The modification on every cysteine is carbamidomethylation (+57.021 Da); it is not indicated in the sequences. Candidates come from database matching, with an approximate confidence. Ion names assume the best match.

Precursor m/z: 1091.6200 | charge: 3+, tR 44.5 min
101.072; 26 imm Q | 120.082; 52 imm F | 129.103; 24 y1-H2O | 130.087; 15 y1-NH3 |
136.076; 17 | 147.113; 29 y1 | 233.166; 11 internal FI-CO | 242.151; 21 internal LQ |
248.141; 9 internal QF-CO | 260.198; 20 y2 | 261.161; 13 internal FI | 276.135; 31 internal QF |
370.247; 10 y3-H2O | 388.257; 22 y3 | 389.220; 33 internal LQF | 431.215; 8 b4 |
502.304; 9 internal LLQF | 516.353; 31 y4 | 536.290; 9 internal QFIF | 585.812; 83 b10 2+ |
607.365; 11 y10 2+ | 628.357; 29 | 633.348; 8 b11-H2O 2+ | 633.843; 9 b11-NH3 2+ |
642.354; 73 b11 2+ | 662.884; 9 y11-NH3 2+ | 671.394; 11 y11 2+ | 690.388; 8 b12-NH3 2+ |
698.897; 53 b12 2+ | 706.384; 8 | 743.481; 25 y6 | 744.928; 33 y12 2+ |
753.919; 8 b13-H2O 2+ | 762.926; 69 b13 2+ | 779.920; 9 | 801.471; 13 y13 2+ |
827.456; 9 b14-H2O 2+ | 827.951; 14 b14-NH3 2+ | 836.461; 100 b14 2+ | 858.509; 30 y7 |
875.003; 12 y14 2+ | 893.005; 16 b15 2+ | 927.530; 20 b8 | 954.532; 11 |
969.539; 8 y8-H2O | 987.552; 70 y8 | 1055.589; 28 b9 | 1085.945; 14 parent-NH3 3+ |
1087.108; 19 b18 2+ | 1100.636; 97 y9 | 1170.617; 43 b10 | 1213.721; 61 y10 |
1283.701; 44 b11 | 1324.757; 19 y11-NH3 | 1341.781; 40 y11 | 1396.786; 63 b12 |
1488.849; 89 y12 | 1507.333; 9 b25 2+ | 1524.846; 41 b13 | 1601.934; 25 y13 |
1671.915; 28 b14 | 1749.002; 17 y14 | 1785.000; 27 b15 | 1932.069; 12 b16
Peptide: TTEVLRNLQDLLQFIFQLIEDNIKQLK, very high, 99%
Chemical formula: C149H246N38O44
Mass error: +6.2 ppm
Share of listed intensity explained: 96%
From protein: Apolipoprotein B-100 (APOB, P04114)
Precursor neutral mass: 3271.838 Da

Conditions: The sample is from Homo sapiens. The sample: material: blood plasma; clinical group: obesity; extract: undepleted plasma digest. Protease: trypsin. The fragmentation method was HCD.